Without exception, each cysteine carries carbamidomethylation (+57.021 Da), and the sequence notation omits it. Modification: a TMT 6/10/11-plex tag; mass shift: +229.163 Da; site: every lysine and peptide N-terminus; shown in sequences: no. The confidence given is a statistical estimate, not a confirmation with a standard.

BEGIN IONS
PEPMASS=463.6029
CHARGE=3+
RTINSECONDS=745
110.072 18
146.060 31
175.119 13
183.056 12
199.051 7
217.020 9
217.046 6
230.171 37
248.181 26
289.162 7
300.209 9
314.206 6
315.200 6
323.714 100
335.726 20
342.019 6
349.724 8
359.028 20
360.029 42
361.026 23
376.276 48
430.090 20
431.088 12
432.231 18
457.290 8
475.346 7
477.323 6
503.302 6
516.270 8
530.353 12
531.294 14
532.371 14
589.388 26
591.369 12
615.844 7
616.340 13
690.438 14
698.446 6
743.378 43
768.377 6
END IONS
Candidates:
1. DSVPDNRK: 98%
Calculated mass: 1387.7825 Da
Error: +3.1 ppm
Explained intensity: 41%
Cleavages seen: 5 of 7
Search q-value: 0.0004
Stretches of unproven order: D1-S2, P4-D5
Fragment matches: 230.171 tag ion, 315.200 y3-NH3++, 323.714 y3++, 376.276 y1, 432.231 b2, 503.302 a3, 531.294 b3, 532.371 y2, 743.378 b5

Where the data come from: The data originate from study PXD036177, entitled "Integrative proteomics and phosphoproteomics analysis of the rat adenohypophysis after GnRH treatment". The origin of the sample is Rattus norvegicus. Proteins were subjected to digestion with trypsin. Spectra were recorded on Q Exactive HF using HCD fragmentation.